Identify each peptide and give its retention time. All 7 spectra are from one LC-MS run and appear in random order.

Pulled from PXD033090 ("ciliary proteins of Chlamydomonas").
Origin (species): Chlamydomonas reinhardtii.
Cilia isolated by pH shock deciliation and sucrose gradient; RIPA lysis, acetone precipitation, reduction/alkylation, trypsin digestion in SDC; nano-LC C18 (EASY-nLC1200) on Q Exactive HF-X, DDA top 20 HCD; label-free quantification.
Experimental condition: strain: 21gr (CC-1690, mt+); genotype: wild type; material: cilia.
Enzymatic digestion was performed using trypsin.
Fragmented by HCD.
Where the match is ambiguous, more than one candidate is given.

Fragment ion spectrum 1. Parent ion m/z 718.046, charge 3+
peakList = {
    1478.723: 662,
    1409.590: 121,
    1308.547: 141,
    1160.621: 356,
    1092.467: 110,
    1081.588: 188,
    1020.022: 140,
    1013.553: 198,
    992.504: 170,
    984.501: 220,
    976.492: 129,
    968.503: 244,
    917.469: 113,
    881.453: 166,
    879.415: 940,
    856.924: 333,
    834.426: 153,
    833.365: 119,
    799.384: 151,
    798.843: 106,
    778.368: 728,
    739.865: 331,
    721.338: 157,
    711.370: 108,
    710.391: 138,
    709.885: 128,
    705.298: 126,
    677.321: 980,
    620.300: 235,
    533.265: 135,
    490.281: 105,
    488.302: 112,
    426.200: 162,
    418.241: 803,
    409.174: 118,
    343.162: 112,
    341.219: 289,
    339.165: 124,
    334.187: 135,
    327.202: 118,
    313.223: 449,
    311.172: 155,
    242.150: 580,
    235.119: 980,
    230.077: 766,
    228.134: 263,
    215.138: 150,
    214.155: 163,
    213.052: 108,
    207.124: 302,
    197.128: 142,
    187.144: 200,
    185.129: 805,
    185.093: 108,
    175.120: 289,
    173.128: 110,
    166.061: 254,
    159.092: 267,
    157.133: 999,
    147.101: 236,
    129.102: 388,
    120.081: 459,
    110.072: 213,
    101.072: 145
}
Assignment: LAGVVPHPGGGAFLTTGSDGSVR
Certainty: 99%
Peak annotations:
157.133  a2
235.119  int PH
677.321  y7
879.415  y9
185.129  b2
418.241  y4
778.368  y8
1478.723  y16
242.150  b3
120.081  imm F
313.223  a4
1160.621  b13
856.924  y18(2+)
739.865  y16(2+)
207.124  int PH-CO
175.120  y1
341.219  b4
228.134  int AGV
620.300  y6
984.501  y21(2+)
110.072  imm H
187.144  int LT-CO
1013.553  b12
992.504  y10
214.155  a3
799.384  y17-H2O(2+)
215.138  int LT
197.128  int VP
1020.022  y22(2+)
334.187  int VPH
533.265  y5
339.165  y7(2+)
327.202  int AGVV
Retention time: 104.8 min

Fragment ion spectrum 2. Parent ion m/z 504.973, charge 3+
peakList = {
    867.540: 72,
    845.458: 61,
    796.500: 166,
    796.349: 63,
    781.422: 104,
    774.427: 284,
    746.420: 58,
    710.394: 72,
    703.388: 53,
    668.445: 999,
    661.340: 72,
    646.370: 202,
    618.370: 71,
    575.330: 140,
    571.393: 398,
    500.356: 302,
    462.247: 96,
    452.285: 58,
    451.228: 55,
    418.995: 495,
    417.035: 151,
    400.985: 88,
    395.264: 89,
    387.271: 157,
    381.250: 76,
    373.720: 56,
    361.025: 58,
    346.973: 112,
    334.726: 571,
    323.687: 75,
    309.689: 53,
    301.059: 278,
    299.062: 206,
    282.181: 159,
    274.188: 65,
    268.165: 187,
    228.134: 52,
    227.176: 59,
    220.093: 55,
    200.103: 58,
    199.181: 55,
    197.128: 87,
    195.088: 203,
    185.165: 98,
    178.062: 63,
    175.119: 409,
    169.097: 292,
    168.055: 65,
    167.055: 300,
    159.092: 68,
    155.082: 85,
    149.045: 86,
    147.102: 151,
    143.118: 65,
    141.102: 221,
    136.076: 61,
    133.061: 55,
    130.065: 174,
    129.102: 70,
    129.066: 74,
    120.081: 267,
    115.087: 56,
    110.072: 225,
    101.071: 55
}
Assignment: GHPGLLAAGAPALLVR
Certainty: 99%
Peak annotations:
668.445  y6
334.726  y6(2+)
175.119  y1
571.393  y5
500.356  y4
169.097  int AP
774.427  b9
110.072  imm H
141.102  int AP-CO
195.088  b2
646.370  b7
268.165  int PGL
796.500  y8
282.181  int PAL
387.271  y3
575.330  b6
462.247  b5
395.264  int PALL
155.082  int PG
381.250  int PGLL
323.687  b7(2+)
129.066  int AG
867.540  y9
618.370  a7
274.188  y2
845.458  b10
227.176  int LL
200.103  int AAG
452.285  int PGLLA
199.181  int LL-CO
101.071  int AG-CO
Retention time: 109.6 min

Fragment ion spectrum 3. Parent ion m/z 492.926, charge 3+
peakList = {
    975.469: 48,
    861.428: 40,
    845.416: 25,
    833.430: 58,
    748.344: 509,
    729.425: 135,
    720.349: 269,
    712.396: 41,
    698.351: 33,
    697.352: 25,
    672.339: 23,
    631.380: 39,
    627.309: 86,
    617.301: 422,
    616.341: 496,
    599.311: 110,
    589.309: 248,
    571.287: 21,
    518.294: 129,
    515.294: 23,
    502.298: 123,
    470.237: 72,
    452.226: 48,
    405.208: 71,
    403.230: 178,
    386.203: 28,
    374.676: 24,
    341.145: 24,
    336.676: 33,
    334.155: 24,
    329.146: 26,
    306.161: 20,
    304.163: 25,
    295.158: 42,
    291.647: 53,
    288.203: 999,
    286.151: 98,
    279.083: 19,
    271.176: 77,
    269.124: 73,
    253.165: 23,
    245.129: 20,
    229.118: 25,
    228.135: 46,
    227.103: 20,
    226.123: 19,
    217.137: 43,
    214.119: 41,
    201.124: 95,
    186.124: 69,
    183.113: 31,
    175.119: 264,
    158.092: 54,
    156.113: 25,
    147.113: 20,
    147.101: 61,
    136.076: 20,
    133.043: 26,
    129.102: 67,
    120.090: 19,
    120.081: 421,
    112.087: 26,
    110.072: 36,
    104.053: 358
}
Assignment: ERPSFMINVDLR
Certainty: 99%
Peak annotations:
288.203  y2
748.344  b6
616.341  y5
617.301  b5
120.081  imm F
104.053  imm M
720.349  a6
175.119  y1
589.309  a5
403.230  y3
729.425  y6
502.298  y4
599.311  y5-NH3
286.151  b2
271.176  y2-NH3
269.124  b2-NH3
470.237  b4
186.124  int NV-CO
833.430  a7
158.092  y1-NH3
452.226  b4-H2O
975.469  b8
228.135  int IN
217.137  int MI-CO
214.119  int NV
712.396  y6-NH3
861.428  b7
386.203  y3-NH3
112.087  imm R-NH3
329.146  int NVD
374.676  b6(2+)
245.129  int MI
Likely co-fragmented peptide: DLKPENFLLTER [z=3] - b2 229.118, y2 304.163, y3 405.208, y4 518.294, y5 631.380, b6 697.352
Retention time: 108.0 min

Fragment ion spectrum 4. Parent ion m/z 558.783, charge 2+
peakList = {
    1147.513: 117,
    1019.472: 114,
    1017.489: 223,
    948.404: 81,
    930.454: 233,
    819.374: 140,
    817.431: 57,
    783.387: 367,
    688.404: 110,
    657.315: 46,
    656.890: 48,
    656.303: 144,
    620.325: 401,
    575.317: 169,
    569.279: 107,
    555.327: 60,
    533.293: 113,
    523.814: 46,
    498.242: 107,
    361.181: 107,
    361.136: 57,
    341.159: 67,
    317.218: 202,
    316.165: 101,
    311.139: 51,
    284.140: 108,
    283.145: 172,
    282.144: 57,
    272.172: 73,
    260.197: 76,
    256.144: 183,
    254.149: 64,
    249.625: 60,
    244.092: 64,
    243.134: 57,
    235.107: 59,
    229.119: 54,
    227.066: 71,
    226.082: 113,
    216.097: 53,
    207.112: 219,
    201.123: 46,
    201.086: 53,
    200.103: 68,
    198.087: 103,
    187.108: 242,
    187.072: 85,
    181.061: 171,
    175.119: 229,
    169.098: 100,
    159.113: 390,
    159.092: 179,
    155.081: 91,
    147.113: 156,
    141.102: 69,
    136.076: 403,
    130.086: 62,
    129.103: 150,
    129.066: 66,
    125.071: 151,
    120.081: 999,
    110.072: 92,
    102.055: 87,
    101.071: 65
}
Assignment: VSFYSSEGIK
Certainty: 99%
Peak annotations:
120.081  imm F
136.076  imm Y
620.325  y6
159.113  a2
783.387  y7
187.108  b2
930.454  y8
1017.489  y9
207.112  int SF-CO
317.218  y3
283.145  int FY-CO
147.113  y1
129.103  y1-H2O
533.293  y5
316.165  b3-H2O
169.098  b2-H2O
102.055  imm E
187.072  int EG
260.197  y2
130.086  y1-NH3
235.107  int SF
361.136  int SSEG
311.139  int FY
Likely co-fragmented peptide: QDPWGAAEYSAHADR [z=3] - y1 175.119, b2 244.092, y3 361.181, y4 498.242, y5 569.279, y7 819.374, y11 1147.513
Retention time: 51.6 min

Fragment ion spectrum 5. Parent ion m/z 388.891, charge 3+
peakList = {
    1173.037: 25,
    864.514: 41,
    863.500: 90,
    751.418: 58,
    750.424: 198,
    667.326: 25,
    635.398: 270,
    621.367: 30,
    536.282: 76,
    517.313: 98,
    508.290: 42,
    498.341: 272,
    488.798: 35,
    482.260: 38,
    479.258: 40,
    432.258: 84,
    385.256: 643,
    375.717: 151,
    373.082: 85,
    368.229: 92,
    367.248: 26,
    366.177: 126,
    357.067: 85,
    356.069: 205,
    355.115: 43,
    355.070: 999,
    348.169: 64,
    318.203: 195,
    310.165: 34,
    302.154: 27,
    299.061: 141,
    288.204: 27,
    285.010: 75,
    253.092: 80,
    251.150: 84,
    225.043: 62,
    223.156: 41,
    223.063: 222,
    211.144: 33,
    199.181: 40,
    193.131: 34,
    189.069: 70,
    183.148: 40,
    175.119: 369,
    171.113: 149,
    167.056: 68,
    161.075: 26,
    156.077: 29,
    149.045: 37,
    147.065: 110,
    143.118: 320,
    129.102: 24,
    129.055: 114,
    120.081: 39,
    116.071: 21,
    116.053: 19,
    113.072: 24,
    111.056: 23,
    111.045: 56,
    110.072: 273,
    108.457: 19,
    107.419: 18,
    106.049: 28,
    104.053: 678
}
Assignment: MGLLDHLPLR
Certainty: 99%
Peak annotations:
104.053  imm M
385.256  y3
175.119  y1
143.118  int GL-CO
110.072  imm H
498.341  y4
635.398  y5
750.424  y6
318.203  y5(2+)
375.717  y6(2+)
171.113  int GL
366.177  int LDH
517.313  y9(2+)
368.229  y3-NH3
432.258  y7(2+)
251.150  int HL
253.092  int DH
189.069  b2
223.156  int HL-CO
479.258  int LLDH
183.148  int LP-CO
488.798  y8(2+)
193.131  y3(2+)
211.144  int LP
288.204  y2
302.154  b3
161.075  a2
367.248  y3-H2O
667.326  b6
Retention time: 110.5 min

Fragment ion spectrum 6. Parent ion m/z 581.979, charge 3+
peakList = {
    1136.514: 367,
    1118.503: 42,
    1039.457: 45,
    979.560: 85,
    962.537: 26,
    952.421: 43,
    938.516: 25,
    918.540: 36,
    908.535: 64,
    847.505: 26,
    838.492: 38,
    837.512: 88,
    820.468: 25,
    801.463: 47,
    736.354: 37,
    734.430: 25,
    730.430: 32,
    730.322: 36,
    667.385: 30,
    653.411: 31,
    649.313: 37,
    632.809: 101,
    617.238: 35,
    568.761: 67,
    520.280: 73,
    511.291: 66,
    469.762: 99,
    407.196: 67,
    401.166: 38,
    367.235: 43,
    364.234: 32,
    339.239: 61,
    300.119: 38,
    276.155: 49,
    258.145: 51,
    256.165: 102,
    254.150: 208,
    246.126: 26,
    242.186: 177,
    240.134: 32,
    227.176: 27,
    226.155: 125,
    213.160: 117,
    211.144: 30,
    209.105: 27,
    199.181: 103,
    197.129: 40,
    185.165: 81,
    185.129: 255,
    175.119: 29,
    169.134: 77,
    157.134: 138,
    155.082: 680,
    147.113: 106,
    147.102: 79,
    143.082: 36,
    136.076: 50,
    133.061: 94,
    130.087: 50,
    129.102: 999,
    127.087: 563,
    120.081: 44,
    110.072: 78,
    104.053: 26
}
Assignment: GPVILKPSDTSELMEK
Certainty: 99%
Peak annotations:
129.102  y1-H2O
155.082  b2
127.087  a2
1136.514  y10
254.150  b3
242.186  int LK
226.155  a3
213.160  int VI
147.113  y1
199.181  int IL-CO
632.809  y11(2+)
185.165  int VI-CO
169.134  int PV-CO
520.280  y4
568.761  y10(2+)
407.196  y3
339.239  a4
258.145  y2-H2O
130.087  y1-NH3
276.155  y2
1039.457  y9
367.235  b4
952.421  y8
1118.503  y10-H2O
197.129  int PV
300.119  int PSD
401.166  int PSDT
736.354  y6
617.238  int PSDTSE
227.176  int IL
104.053  imm M
Retention time: 87.1 min

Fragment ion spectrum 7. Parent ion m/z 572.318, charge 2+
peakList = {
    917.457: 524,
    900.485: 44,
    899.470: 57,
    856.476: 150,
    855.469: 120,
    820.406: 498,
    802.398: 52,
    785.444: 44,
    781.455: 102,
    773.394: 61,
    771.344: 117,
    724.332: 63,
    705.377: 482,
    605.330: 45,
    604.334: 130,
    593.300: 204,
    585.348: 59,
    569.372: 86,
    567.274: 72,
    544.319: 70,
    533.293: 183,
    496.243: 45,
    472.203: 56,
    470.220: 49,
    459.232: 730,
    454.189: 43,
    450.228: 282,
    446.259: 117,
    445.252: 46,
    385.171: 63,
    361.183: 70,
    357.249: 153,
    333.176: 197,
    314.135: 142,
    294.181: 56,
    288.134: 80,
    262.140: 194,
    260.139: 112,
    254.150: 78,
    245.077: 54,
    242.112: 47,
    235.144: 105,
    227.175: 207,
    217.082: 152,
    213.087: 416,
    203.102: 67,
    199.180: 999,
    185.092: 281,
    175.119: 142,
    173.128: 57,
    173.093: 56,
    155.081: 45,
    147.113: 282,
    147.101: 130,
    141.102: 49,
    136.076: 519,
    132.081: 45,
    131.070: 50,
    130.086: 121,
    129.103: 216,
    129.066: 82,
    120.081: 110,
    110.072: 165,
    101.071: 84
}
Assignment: LLPDTASLADK
Certainty: 99%
Peak annotations:
199.180  a2
459.232  y9(2+)
917.457  y9
820.406  y8
705.377  y7
213.087  int PD
450.228  y9-H2O(2+)
147.113  y1
185.092  int PD-CO
129.103  y1-H2O
227.175  b2
333.176  y3
262.140  y2
533.293  y5
217.082  int DT
314.135  int PDT
604.334  y6
130.086  y1-NH3
446.259  y4
385.171  int PDTA
173.093  int TA
472.203  int PDTAS
802.398  y8-H2O
155.081  int TA-H2O
Retention time: 63.5 min